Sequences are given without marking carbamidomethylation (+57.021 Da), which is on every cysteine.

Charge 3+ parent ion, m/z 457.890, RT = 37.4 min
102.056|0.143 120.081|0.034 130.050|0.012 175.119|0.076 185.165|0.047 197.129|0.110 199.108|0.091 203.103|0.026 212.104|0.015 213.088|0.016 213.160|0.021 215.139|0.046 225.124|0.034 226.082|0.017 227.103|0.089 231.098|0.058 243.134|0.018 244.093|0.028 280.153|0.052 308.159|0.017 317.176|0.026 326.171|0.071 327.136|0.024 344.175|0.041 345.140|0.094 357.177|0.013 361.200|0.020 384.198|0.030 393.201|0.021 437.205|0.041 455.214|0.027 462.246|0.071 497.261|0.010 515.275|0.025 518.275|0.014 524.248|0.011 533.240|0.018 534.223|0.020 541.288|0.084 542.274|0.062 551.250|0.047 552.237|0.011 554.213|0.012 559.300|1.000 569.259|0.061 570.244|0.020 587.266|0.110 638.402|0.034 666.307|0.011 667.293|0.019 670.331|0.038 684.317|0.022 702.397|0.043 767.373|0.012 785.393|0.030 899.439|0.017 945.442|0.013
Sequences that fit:
- ELTENPEPTWR	0.99
Formula: C60H90N16O21; Matched intensity: 79%; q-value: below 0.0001; From protein: NADP-dependent oxidoreductase domain-containing protein (SMACR_05610, A0A8S8ZPD0); Precursor neutral mass: 1370.648 Da; Order not fixed by the main ion series: E1-L2, T3-E4
Fragment ions: 559.300 y4, 102.056 a1, 587.266 b5, 345.140 TEN internal, 199.108 PT internal, 227.103 PE internal, 541.288 y4-18, 175.119 y1, 326.171 b3-18, 462.246 y3, 542.274 y4-17, 569.259 b5-18, 231.098 TE internal, 280.153 y4^2, 215.139 a2, 670.331 y5-18, 225.124 b2-18, 384.198 y6-18^2, 785.393 y6, 244.093 EN internal, 455.214 b4-18, 203.103 TE-28 internal, 684.317 b6, 393.201 y6^2, 361.200 y2, 570.244 b5-17, 667.293 b6-17, 243.134 b2, 899.439 y7, 226.082 EN-18 internal, 213.088 TE-18 internal, 212.104 NP internal, 666.307 b6-18

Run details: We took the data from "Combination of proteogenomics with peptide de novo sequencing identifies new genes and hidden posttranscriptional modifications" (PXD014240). The origin of the sample is Sordaria macrospora. Recorded for this sample: strain: R19027 (wild type); genotype: wild type; genome: PRJNA391581; material: mycelium; time: 7 days; medium: BMM liquid medium; method: trypsin digestion, pH 8. Enzyme used for proteolysis: trypsin.